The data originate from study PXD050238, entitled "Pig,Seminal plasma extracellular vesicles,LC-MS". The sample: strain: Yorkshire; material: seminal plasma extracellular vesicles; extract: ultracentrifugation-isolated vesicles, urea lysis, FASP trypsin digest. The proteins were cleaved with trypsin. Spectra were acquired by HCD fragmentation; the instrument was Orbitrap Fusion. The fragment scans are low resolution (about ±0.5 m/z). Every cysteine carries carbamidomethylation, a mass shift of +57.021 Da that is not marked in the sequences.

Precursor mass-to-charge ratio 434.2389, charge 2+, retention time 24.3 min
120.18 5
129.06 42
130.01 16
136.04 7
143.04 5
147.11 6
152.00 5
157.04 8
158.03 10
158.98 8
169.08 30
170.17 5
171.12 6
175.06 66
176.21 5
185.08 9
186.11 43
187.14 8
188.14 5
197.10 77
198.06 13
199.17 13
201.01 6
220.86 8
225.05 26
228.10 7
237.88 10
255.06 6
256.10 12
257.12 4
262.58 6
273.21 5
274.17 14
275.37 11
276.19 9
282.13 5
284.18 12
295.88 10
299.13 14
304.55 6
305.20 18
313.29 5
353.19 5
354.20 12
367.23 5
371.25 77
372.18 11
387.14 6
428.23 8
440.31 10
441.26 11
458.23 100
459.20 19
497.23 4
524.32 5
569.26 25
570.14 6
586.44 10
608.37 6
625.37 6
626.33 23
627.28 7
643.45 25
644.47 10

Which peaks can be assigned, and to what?
y1 +R = 175.06, y2 +V = 274.17, y3 +P = 371.25, y4 +S = 458.23, y5 +Q = 586.44, y6 +G = 643.45, b2 +[Gln->pyro-Glu]-QI = 225.05, b3 +G = 282.13, b5 +QS = 497.23, y1-H2O = 157.04, y1-NH3 = 158.03, y2-H2O = 256.10, y3-H2O = 353.19, y3-NH3 = 354.20, y4-NH3 = 441.26, y5-NH3 = 569.26, y6-H2O = 625.37, y6-NH3 = 626.33, a2 = 197.10, y3 13C = 372.18, y4 13C = 459.20, y5-NH3 13C = 570.14, y6-NH3 13C = 627.28, y6 13C = 644.47

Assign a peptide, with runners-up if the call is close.
[Gln->pyro-Glu]-QIGQSPVR
Posterior probability: 99%

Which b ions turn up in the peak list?
b2, b3 and b5.